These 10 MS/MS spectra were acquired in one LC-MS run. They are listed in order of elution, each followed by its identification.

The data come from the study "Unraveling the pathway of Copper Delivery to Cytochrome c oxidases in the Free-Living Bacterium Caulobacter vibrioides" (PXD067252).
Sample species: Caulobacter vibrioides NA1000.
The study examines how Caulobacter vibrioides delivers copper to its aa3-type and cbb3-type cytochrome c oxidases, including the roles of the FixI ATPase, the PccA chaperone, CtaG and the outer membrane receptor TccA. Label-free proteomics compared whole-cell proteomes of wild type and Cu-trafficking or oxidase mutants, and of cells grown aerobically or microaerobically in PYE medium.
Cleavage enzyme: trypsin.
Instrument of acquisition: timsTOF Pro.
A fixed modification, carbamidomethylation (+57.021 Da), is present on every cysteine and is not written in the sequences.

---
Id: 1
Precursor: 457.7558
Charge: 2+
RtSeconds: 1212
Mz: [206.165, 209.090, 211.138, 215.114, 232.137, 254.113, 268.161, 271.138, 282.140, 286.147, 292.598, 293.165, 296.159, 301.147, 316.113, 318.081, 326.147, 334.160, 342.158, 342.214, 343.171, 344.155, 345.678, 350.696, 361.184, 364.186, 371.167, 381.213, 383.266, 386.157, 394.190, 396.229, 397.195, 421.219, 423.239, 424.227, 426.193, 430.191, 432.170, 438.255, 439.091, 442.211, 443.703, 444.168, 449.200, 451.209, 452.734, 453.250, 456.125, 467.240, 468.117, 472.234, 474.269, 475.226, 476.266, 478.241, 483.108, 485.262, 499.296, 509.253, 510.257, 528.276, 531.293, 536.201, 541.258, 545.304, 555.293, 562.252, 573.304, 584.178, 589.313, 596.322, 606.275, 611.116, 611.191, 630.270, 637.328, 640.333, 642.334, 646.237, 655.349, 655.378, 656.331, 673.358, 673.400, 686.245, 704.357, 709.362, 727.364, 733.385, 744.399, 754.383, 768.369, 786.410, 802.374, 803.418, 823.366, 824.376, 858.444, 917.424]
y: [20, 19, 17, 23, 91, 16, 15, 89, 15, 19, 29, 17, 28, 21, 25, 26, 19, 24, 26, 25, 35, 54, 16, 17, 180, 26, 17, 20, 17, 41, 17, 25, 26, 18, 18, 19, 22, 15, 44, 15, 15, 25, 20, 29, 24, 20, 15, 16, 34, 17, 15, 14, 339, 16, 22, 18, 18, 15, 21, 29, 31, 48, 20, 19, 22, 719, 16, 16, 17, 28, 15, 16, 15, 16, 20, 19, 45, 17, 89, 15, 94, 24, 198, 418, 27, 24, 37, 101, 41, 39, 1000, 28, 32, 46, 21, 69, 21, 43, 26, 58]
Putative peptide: AVAQALEGR (0.99)
Monoisotopic mass: 913.4981 Da
From protein: 4-hydroxy-tetrahydrodipicolinate reductase (dapB, Q9A2L1)
Protein positions: 19-27
Species: Caulobacter vibrioides
Peak labels: 744.399 y7; 545.304 y5; 673.358 y6; 474.269 y4; 656.331 y6-NH3; 361.184 y3; 655.349 y6-H2O; 232.137 y2; 271.138 internal-AQA; 344.155 y3-NH3; 528.276 y5-NH3; 727.364 y7-NH3; 343.171 y3-H2O; 364.186 y7-NH3++; 215.114 y2-NH3; 424.227 b5-NH3; 423.239 b5-H2O

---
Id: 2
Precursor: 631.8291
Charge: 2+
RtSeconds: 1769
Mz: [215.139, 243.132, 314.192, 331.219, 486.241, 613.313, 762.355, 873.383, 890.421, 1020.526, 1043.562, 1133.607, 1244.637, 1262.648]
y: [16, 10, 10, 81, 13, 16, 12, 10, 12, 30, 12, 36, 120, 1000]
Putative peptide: ELLQEFGDRR (0.90)
Monoisotopic mass: 1261.6415 Da
From protein: Pyruvate dehydrogenase E1 component subunit beta (CCNA_01800, A0A0H3C950)
Protein positions: 167-176
Species: Caulobacter vibrioides
Peak labels: 1262.648 parent; 331.219 y2; 1133.607 y9; 1020.526 y8; 613.313 b5; 215.139 a2; 486.241 y4-NH3; 762.355 y6-NH3; 890.421 y7-NH3; 243.132 b2; 314.192 y2-NH3

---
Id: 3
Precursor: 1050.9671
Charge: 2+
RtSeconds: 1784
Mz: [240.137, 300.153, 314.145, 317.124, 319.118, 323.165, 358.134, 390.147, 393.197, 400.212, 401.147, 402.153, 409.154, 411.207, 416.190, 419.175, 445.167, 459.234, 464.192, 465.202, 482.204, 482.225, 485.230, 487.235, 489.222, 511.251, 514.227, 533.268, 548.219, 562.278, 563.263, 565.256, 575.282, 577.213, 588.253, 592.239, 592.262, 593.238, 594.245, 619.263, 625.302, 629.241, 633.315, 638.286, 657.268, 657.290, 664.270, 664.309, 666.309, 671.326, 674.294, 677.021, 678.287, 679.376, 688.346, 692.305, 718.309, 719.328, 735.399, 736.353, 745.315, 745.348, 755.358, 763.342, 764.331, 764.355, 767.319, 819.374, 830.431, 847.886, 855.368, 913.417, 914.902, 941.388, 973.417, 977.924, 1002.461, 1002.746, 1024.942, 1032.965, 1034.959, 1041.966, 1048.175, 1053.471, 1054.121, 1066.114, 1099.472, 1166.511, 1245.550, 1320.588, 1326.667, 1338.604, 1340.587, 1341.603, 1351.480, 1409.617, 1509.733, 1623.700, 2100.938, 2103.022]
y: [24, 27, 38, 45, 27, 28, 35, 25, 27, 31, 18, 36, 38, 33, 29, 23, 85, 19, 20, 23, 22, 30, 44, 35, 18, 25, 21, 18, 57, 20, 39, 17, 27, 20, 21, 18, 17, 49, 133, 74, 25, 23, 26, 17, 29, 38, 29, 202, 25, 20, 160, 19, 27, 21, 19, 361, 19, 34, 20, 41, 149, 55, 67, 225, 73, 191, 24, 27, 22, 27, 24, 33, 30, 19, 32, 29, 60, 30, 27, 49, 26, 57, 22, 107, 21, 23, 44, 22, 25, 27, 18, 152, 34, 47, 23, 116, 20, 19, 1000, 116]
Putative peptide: EFMGQVAPAASASSTASDM(+15.99)AR (0.90)
Monoisotopic mass: 2099.9252 Da
From protein: Penicillin-binding protein (CCNA_02190, A0A0H3CA22)
Protein positions: 331-351
Species: Caulobacter vibrioides
Peak labels: 2100.938 parent; 692.305 b6; 763.342 b7; 664.309 a6; 674.294 b6-H2O; 1338.604 y14; 1409.617 y15; 1002.461 b10; 1041.966 parent-H2O++; 745.348 b7-H2O; 593.238 b5; 317.124 internal-MGQ; 1099.472 y11; 485.230 internal-PAASAS; 913.417 b9-H2O; 977.924 y20-NH3++; 1320.588 y14-H2O; 393.197 y3; 390.147 b3-H2O; 464.192 internal-FMGQ; 941.388 y9

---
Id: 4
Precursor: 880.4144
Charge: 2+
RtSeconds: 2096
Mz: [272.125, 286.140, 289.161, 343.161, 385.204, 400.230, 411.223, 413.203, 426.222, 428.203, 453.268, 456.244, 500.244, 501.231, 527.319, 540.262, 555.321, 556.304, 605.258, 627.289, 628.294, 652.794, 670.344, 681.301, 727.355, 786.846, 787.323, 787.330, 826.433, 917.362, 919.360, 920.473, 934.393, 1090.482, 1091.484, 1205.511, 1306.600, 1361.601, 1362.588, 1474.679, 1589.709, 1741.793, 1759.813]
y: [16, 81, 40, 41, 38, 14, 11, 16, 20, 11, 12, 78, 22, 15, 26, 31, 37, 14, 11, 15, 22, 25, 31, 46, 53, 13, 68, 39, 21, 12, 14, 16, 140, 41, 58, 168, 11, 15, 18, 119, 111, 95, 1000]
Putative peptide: AVDLGVDGVFCSNHGGR (0.99)
Monoisotopic mass: 1758.8108 Da
From protein: Lactate 2-monooxygenase (CCNA_01462, A0A0H3C9F1)
Protein positions: 271-287
Species: Caulobacter vibrioides
Peak labels: 1759.813 parent; 1205.511 y11; 934.393 y8; 1474.679 y14; 1589.709 y15; 286.140 b3; 456.244 b5; 727.355 b8; 681.301 y13++; 1090.482 y10; 289.161 y3; 787.330 y7; 385.204 internal-VDLG; 555.321 b6; 540.262 y5; 670.344 b7; 527.319 a6; 652.794 y12++; 826.433 b9; 426.222 y4; 272.125 internal-GVD; 627.289 y6; 1361.601 y13; 786.846 y15-NH3++; 917.362 y8-NH3

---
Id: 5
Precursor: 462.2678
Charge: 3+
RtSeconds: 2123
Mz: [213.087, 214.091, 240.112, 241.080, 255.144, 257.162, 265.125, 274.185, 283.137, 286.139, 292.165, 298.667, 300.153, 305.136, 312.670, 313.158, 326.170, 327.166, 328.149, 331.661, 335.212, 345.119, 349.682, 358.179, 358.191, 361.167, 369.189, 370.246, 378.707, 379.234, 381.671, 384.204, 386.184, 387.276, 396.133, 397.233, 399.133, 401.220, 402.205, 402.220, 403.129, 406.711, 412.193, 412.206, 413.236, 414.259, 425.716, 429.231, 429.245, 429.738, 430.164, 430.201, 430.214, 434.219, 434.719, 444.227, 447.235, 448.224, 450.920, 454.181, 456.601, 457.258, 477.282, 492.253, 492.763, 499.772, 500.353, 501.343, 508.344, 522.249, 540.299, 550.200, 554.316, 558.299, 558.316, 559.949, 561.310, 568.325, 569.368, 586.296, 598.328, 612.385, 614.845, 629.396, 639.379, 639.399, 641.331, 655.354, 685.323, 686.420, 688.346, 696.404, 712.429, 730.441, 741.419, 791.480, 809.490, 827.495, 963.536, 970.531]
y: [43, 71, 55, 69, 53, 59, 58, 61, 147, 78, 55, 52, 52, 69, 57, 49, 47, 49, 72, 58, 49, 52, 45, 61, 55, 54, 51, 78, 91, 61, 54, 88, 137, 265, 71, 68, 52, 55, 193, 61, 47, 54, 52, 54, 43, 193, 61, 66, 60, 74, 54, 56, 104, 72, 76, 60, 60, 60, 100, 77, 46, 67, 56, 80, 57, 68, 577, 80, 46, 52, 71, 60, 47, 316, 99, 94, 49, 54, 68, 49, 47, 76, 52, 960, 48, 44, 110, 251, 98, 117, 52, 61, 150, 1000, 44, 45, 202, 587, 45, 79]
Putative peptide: RSARIDDALLVR (0.90)
Monoisotopic mass: 1383.7946 Da
From protein: Acyl-CoA thioesterase (B7Z12_07305, A0A258DA97)
Protein positions: 76-87
Species: Caulobacter vibrioides
Peak labels: 500.353 y4; 387.276 y3; 686.420 y6; 370.246 y3-NH3; 434.719 b8-NH3++; 434.219 b8-H2O++; 499.772 b9++; 274.185 y2; 257.162 y2-NH3; 401.220 y7++; 614.845 y11++; 456.601 parent-NH3+++

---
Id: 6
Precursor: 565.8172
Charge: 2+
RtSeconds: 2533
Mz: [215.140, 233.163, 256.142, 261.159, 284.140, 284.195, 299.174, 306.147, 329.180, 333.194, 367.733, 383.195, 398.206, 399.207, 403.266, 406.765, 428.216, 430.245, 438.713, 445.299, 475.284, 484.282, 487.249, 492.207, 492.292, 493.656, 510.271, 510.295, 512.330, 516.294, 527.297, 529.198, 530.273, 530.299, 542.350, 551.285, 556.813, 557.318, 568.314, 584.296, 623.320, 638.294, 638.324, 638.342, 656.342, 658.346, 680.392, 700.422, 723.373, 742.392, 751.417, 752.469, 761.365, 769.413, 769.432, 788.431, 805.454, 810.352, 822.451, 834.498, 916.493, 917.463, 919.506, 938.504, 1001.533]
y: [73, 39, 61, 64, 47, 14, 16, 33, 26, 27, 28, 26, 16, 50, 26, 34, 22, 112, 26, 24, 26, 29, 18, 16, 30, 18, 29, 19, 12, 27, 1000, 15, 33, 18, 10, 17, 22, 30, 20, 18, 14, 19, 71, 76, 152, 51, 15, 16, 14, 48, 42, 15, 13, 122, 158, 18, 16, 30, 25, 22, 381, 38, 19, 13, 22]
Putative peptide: TLFLEPPWK (0.99)
Monoisotopic mass: 1129.6172 Da
From protein: Glutathionylspermidine synthase family (CCNA_02446, A0A0H3CAN6)
Protein positions: 252-260
Species: Caulobacter vibrioides
Peak labels: 527.297 y4; 916.493 y7; 769.432 y6; 656.342 y5; 430.245 y3; 215.140 b2; 638.324 y5-H2O; 261.159 internal-LF; 284.140 internal-PW; 751.417 y6-H2O; 233.163 internal-LF-CO; 557.318 parent-H2O++ isotope; 510.271 y4-NH3; 333.194 y2; 475.284 b4; 556.813 parent-H2O++

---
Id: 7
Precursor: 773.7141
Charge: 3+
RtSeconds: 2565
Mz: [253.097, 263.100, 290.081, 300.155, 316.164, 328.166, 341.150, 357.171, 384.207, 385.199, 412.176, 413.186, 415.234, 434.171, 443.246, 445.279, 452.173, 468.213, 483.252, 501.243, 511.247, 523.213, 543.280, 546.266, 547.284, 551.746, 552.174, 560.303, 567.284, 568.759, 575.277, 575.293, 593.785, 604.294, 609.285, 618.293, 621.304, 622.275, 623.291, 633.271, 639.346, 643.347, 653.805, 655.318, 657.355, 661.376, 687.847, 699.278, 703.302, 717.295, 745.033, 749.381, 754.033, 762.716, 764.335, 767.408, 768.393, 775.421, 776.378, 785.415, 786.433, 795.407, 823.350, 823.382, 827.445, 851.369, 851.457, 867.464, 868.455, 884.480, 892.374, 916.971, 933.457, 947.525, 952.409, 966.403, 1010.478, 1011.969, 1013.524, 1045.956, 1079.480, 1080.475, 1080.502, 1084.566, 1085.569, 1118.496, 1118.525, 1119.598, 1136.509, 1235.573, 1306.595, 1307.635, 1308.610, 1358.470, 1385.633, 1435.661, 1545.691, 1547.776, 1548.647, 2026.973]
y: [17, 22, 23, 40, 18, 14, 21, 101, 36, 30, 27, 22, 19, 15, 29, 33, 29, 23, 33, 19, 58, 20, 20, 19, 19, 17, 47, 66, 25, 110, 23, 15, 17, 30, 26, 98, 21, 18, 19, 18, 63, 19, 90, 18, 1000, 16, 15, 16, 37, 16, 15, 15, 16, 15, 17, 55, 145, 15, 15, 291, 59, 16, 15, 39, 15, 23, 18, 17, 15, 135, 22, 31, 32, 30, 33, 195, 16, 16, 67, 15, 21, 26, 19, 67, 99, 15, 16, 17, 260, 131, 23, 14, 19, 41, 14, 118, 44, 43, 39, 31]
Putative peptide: APFVCEFDIGVAEVQPGEGAVK (0.99)
Monoisotopic mass: 2318.1253 Da
From protein: Cyclic di-GMP effector protein PopA (popA, A0A0H3C8I4)
Protein positions: 405-426
Species: Caulobacter vibrioides
Peak labels: 657.355 y7; 785.415 y8; 1136.509 b10; 966.403 b8; 768.393 y8-NH3; 884.480 y9; 1235.573 b11; 1435.661 b13; 1013.524 y10; 1084.566 y11; 560.303 y6; 639.346 y7-H2O; 511.247 internal-PGEGAV; 767.408 y8-H2O; 552.174 internal-CEFD; 300.155 internal-VAE; 823.382 a7; 384.207 y8-H2O++; 1080.475 b9 isotope; 1306.595 b12; 290.081 internal-CE; 851.369 b7; 263.100 internal-FD; 1079.480 b9; 543.280 y6-NH3; 415.234 b4; 316.164 b3; 633.271 internal-PFVCE; 867.464 y9-NH3; 1118.496 b10-H2O

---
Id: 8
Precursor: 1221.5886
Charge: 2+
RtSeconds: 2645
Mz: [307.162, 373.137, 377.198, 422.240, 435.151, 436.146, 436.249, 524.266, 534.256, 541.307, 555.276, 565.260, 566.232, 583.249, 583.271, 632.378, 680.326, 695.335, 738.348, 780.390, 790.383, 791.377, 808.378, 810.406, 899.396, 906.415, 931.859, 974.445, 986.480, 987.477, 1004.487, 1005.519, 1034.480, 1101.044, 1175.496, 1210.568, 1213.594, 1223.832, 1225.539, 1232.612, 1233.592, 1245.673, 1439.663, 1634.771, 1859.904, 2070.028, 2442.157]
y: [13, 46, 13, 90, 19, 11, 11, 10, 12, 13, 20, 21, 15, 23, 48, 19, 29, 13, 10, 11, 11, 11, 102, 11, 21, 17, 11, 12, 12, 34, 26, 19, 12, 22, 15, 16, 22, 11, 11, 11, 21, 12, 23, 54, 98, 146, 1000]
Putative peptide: ENEPLPGAPVPMPTISGACFAMR (0.90)
Monoisotopic mass: 2441.1542 Da
From protein: Rhamnosyl transferase (CCNA_00497, A0A0H3C6Z5)
Protein positions: 180-202
Species: Caulobacter vibrioides
Peak labels: 2442.157 parent; 2070.028 y20; 808.378 b8; 1859.904 y18; 422.240 internal-PGAPV; 1634.771 y15; 583.271 b5; 373.137 b3; 987.477 b10-NH3; 680.326 b6; 1004.487 b10; 565.260 b5-H2O; 899.396 y8; 555.276 a5; 1210.568 y11; 377.198 y3; 986.480 b10-H2O; 790.383 b8-H2O; 1232.612 b12; 780.390 a8; 524.266 y4

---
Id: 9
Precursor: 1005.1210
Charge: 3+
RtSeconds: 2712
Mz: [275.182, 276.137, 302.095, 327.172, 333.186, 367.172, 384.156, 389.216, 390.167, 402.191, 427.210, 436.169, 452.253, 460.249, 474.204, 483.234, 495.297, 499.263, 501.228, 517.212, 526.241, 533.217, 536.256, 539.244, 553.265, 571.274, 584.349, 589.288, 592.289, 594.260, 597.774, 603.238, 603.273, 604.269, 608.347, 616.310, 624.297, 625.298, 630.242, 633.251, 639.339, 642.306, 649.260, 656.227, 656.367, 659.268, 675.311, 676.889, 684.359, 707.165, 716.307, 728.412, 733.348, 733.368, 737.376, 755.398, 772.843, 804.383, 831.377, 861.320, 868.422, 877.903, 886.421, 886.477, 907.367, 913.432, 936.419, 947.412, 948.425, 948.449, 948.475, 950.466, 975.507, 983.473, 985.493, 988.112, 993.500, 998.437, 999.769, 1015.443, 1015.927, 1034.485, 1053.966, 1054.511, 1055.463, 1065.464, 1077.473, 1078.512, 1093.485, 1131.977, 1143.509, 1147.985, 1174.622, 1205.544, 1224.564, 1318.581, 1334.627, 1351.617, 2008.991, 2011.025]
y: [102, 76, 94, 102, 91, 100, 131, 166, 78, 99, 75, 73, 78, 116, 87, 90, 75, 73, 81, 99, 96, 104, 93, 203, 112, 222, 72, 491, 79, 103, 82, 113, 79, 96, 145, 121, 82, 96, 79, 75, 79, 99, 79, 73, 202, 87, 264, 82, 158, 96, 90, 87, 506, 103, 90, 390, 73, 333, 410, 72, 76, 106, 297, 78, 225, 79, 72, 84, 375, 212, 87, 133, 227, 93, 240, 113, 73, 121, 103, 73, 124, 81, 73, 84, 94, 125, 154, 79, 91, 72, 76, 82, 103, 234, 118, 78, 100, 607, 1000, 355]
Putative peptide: LGDEGVLAMVCDSTNVFQEGSAGSEADVR (0.90)
Monoisotopic mass: 3012.3441 Da
From protein: Metal-dependent hydrolase (CCNA_02012, A0A0H3C8R5)
Protein positions: 189-217
Species: Caulobacter vibrioides
Peak labels: 733.348 y7; 589.288 y5; 755.398 b8; 948.425 y27+++; 804.383 y8; 886.421 b9; 985.493 b10; 1205.544 y12; 571.274 b6; 948.449 y10; 539.244 y11++; 389.216 y3; 684.359 b7; 1077.473 y11; 460.249 y4; 553.265 b6-H2O; 594.260 y12-H2O++; 367.172 y7++; 302.095 internal-GDE; 1055.463 y20-H2O++; 716.307 y7-NH3; 737.376 b8-H2O; 603.273 y12++; 868.422 b9-H2O

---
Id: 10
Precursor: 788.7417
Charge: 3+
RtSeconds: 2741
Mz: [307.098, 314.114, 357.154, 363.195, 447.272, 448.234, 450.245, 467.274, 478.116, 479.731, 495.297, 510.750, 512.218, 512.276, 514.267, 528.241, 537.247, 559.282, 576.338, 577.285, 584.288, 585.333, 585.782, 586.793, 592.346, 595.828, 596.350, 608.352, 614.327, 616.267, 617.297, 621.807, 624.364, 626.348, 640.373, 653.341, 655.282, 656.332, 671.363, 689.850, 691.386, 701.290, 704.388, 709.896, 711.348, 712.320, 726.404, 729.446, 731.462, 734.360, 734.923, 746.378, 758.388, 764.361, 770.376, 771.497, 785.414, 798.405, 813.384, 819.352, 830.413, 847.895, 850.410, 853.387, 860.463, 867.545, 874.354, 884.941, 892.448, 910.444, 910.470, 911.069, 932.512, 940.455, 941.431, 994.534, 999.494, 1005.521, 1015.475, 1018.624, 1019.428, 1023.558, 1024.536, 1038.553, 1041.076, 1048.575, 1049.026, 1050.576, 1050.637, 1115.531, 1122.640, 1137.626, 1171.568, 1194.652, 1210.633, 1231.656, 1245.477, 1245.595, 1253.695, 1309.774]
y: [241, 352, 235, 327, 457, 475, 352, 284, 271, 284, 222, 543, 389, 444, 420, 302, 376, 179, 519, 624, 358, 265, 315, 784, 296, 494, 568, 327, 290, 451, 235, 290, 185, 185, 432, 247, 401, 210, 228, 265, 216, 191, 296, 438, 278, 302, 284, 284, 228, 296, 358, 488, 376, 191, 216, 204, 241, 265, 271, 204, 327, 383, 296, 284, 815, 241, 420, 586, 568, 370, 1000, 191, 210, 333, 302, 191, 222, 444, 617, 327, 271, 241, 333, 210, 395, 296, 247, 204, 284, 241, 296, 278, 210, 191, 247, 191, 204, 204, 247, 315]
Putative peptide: NNTGTGALTGAGVGAVLGYLTNTNK (0.90)
Monoisotopic mass: 2363.2081 Da
From protein: Outer membrane protein (CCNA_00201, A0A0H3C5D4)
Protein positions: 36-60
Species: Caulobacter vibrioides
Peak labels: 910.470 y8; 577.285 y5; 1015.475 b12; 892.448 y8-H2O; 616.267 b7; 512.276 y9++; 1005.521 y9-H2O; 940.455 b11-H2O; 830.413 b9; 712.320 b8-NH3; 941.431 b11-NH3; 711.348 b8-H2O; 813.384 b9-NH3; 1023.558 y9; 1171.568 b14; 559.282 y5-H2O